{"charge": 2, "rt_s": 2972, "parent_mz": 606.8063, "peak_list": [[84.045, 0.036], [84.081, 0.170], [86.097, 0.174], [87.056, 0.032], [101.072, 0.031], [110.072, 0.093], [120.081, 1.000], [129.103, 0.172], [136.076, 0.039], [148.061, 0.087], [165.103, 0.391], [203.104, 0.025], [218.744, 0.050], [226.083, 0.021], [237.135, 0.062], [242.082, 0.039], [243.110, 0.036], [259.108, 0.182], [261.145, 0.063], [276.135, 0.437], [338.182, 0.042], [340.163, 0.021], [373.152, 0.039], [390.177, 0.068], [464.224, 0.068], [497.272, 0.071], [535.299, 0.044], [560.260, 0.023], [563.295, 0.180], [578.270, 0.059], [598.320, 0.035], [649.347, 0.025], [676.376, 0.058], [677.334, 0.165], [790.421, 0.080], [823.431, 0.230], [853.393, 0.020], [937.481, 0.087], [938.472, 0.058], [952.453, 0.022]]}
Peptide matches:
  FQNPQTHVIE, high, 99%
Elemental formula: C54H81N15O17; Monoisotopic mass: 1211.5935 Da; Bond coverage: 7 of 9; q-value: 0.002; Source protein: Cytochrome b-c1 complex subunit 2, mitochondrial (UQCRC2, P22695); Position in protein: 166-175; Precursor neutral mass: 1211.598 Da
Labelled peaks: 84.045 [Imm-E-H2O], 86.097 [Imm-L/I], 87.056 [Imm-N], 101.072 [Imm-Q], 110.072 [Imm-H], 120.081 [Imm-F], 148.061 [y1], 237.135 [int. HV], 243.110 [int. QN], 259.108 [b2-NH3], 261.145 [y2], 276.135 [b2], 338.182 [int. THV], 340.163 [int. QNP], 373.152 [b3-NH3], 390.177 [b3], 464.224 [int. PQTH], 497.272 [y4], 563.295 [int. PQTHV], 598.320 [y5], 676.376 [int. PQTHVI], 823.431 [y7], 853.393 [b7], 937.481 [y8]

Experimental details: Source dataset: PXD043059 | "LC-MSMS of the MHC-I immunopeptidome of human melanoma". This sample is of Homo sapiens origin. Sample details: extract: MHC class I immunoprecipitated peptides. The peptides under study were measured in the absence of a protease digestion step. MS used: orbitrap.